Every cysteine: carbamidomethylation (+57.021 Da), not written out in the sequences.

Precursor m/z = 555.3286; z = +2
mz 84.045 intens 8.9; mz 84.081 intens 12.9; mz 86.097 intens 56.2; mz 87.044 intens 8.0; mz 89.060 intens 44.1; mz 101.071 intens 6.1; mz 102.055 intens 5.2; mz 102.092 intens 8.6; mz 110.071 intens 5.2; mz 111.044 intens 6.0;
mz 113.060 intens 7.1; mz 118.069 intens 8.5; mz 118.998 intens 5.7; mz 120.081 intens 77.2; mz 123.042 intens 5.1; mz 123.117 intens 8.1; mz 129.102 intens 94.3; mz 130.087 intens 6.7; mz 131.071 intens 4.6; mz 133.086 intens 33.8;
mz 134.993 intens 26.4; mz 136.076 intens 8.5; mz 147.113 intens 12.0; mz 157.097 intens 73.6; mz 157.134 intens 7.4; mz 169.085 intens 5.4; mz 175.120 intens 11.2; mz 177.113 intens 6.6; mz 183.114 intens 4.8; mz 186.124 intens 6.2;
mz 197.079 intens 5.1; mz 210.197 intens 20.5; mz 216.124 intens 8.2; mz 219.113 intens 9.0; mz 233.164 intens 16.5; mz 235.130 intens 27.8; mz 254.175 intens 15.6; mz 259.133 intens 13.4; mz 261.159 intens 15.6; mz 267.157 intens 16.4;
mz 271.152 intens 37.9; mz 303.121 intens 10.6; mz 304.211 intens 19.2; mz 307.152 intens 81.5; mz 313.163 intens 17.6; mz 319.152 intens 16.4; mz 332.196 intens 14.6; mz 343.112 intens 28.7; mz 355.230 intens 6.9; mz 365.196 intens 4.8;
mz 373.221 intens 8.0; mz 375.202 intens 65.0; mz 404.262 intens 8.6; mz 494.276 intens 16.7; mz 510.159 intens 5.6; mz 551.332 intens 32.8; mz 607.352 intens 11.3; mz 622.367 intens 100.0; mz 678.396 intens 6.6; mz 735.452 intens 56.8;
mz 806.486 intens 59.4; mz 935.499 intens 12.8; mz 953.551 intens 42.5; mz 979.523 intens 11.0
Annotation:
84.08	Imm-K-NH3
86.10	Imm-L/I
120.08	Imm-F
129.10	a1
130.09	y1-NH3
147.11	y1
157.10	b1
219.11	internal FA
332.20	internal FAI
375.20	b3
404.26	y3
551.33	y4
622.37	y5
735.45	y6
806.49	y7
953.55	y8
Assignment: [Carbamyl]-IFAIAFTRK [fairly high, 90%]
Modified residues: carbamylation on the N-terminus | Chemical formula: C53H84N14O12 | Calculated mass: 1108.6393 Da | Precursor error: +3.0 ppm | Matched intensity: 52% | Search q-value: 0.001 | Measured neutral mass: 1108.643 Da | Order not fixed by the main ion series: T7-R8

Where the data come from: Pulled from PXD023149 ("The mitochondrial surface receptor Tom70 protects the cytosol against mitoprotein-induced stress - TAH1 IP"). The material is from Saccharomyces cerevisiae. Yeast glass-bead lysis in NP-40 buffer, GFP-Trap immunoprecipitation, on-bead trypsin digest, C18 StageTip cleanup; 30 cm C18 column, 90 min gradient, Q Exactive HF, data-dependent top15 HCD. Conditions of this sample: material: cell lysate; extract: GFP-Trap immunoprecipitate. Enzymatic digestion was performed using trypsin. Mass spectrometer used: Q Exactive HF. Where isotope peaks gave a fragment's charge, it was converted to its singly charged m/z.